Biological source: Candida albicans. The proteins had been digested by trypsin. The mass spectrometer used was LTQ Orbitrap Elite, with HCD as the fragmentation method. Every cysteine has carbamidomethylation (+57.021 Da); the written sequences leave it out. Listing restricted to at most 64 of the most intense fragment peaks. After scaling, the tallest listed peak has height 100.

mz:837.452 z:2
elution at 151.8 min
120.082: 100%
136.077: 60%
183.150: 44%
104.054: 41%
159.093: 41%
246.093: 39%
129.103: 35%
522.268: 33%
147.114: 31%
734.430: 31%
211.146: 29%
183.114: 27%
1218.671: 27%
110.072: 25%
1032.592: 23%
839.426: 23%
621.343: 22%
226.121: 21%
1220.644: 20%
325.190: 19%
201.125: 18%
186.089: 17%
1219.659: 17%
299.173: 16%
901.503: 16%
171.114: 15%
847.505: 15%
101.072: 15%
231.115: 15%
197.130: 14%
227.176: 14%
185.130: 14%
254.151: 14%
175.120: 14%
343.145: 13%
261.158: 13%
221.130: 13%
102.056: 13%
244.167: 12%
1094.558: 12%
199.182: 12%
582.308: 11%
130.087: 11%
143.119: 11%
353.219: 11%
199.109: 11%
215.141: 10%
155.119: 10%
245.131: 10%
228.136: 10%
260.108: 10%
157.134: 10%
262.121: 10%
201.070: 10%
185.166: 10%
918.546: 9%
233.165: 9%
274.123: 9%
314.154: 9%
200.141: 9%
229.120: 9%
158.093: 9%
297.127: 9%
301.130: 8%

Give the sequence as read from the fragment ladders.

The precursor's neutral mass is 1672.889 Da, given m/z 837.452 and charge 2+.

y series, read from the C-terminus, starting from water plus a proton (19.018):
y1 147.114: +128.096 = K
y2 261.158: +114.044 = N
y? 522.268: +261.110 = a gap (could be F + N, in either order)
y? 621.343: +99.075 = V
y? 734.430: +113.087 = L/I
y? 847.505: +113.075 = L/I
y? 918.546: +71.041 = A
y? 1032.592: +114.046 = N
y? 1218.671: +186.079 = W
From the last y ion to the whole peptide (MH+): 455.23 = an open gap

The b series is read from the N-terminus and starts from a proton (1.007):
b2 246.093: +245.086 = a gap (could be M + N, in either order)
b3 343.145: +97.052 = P

Between the cleavages of b 343.145 and y 1218.671, by the precursor mass: 113.09 = L/I

Combined: [245.086 Da]PLWNALLV[261.110 Da]NK. These steps give only the mass of each gap. Each L may be isoleucine.

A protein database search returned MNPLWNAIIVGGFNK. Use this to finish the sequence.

245.086: MN, 245.083 by calculation
261.110: GGF, 261.111 by calculation
Total: 1672.876 Da calculated, 1672.889 Da from the precursor.

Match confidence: 0.99
Assigned peaks: imm(M) 104.054, imm(F) 120.082, y1-H2O 129.103, y1-NH3 130.087, y1 147.114, imm(W) 159.093, b2 246.093, y2 261.158, internal-GGF 262.121, internal-NAI 299.173, internal-NPL 325.190, b3 343.145, y5 522.268, internal-PLWNA 582.308, y6 621.343, y7 734.430, y8 847.505, y9 918.546, y10 1032.592, y11 1218.671